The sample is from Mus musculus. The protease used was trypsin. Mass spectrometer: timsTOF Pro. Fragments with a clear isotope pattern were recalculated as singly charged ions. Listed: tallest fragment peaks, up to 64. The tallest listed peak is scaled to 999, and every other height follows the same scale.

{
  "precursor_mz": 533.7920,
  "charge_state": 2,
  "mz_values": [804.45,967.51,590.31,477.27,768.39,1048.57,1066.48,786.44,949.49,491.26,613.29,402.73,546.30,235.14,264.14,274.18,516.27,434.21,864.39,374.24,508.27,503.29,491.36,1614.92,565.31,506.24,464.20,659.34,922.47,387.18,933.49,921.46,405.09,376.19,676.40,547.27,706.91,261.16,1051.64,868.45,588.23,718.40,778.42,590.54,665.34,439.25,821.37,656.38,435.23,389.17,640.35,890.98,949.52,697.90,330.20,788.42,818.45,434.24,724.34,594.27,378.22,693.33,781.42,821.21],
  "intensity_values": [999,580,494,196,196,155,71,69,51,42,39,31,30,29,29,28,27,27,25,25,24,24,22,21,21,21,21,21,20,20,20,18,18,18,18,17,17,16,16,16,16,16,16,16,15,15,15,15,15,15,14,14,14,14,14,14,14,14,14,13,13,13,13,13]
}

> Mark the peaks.
261.16 (y2); 374.24 (y3); 503.29 (y4); 590.31 (y5); 804.45 (y6); 402.73 (y6^2); 967.51 (y7); 477.27 (b3); 786.44 (y6-18); 949.49 (y7-18); 546.30 (b4-18); 547.27 (b4-17); 788.42 (b6-18); 235.14 (a2)

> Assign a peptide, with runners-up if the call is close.
VYK[+86.0368]SELNK (prob. 90%)

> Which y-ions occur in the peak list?
y2, y3, y4, y5, y6 and y7.

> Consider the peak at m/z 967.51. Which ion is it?
m/z 967.51 represents y7, namely the last 7 residues (YKSELNK), charge 1+.